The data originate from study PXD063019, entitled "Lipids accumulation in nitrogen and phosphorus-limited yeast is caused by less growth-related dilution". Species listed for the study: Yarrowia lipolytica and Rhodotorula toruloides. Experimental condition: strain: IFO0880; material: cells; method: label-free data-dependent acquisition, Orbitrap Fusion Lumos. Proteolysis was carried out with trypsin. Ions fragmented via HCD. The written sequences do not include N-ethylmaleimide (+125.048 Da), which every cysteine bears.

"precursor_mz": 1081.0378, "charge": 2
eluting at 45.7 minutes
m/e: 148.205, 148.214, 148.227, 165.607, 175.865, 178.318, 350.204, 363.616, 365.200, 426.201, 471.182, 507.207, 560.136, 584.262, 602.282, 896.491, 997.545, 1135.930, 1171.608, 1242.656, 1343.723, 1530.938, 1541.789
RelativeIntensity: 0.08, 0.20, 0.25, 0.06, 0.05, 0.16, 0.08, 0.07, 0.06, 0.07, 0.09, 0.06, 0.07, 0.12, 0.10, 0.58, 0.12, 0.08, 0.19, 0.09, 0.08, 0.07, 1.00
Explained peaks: 896.491: y9, 997.545: y10 +T, 1171.608: y12 +SS, 1242.656: y13 +A, 1541.789: y16 +PTT, 507.207: b6, 602.282: b7-H2O
Plausible peptides:
1. SSSSASLPTTASSTPPANSALAR, probability 0.90
Calculated mass: 2160.0659 Da
Precursor error: -2.2 ppm
Share of listed intensity explained: 57%
Bonds covered: 6 of 22
Organism: Rhodotorula toruloides
Precursor neutral mass: 2160.061 Da